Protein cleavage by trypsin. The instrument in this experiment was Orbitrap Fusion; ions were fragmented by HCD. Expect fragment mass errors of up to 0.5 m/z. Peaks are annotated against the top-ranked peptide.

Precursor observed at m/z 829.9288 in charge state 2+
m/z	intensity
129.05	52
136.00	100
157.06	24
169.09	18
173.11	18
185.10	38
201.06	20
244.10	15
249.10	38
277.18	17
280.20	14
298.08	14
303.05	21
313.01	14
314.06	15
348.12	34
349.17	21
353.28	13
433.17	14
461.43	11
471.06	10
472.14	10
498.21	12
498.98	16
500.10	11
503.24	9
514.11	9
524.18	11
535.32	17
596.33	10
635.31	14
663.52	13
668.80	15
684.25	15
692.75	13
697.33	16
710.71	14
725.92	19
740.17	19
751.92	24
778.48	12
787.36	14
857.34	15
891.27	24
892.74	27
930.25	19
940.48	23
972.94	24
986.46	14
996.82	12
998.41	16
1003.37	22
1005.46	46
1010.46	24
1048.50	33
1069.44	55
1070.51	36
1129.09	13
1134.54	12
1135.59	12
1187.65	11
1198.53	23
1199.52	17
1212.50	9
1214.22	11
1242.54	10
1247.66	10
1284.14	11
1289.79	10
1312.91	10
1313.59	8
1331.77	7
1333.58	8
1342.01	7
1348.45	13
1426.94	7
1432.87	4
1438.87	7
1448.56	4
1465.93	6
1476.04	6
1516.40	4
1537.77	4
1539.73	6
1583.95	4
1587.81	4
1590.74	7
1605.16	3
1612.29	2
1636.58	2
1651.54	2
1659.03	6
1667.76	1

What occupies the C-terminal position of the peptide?
K = lysine.

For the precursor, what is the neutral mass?
Mass (neutral) 1657.843 Da, computed as (m/z − 1.00728) × 2.

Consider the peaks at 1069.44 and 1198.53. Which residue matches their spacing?
The match is glutamate (E): gap 129.09, residue mass 129.04.

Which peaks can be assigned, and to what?
129.05 = y1-H2O | 136.00 = Imm-Y | 157.06 = a2 | 185.10 = b2 | 277.18 = y2-NH3 | 348.12 = b3 | 433.17 = a4 | 498.21 = y4 | 535.32 = y9 2+ | 857.34 = y7 | 1048.50 = b9 | 1069.44 = y9 | 1070.51 = y9 13C | 1198.53 = y10 | 1199.52 = y10 13C | 1587.81 = y13

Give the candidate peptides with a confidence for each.
1. AIYIEPDVM[Oxidation]LGFFK - very high

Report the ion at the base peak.
mz=136.00; ion=Imm-Y; description=the immonium ion of tyrosine

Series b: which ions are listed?
b2, b3 and b9.

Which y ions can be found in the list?
y4, y7, y9, y10 and y13.

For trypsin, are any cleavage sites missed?
There are none.